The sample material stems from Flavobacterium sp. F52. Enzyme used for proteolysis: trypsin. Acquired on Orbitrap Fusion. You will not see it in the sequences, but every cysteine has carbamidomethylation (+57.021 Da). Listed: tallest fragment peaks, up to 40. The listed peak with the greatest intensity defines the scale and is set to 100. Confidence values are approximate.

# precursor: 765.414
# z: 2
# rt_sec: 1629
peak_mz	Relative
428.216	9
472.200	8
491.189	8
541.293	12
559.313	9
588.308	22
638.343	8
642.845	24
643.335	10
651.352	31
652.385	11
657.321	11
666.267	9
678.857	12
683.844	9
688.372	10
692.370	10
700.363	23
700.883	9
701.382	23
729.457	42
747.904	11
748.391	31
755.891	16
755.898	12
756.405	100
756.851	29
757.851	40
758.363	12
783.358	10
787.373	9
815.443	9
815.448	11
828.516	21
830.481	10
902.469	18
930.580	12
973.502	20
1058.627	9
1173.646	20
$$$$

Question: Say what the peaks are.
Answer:
y6 729.457
y7 828.516
y9 1058.627
y10 1173.646
y11^2 651.352
y12^2 700.883
b4 472.200
b12^2 692.370
y11-NH3^2 642.845
b7-H2O 783.358
b12-NH3^2 683.844
precursor-H2O^2 756.405

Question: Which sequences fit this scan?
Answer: EVQDETVAEIIRK [90%]

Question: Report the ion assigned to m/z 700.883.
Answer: The identity of the m/z 700.883 peak is y12^2: the last 12 residues (VQDETVAEIIRK), charge 2+.

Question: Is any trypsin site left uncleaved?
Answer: 1, after R12.

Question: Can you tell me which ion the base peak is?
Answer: You are looking at precursor-H2O^2 at m/z 756.405, which corresponds to the whole peptide after loss of water.

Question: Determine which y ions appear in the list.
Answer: y6, y7, y9, y10, y11 and y12.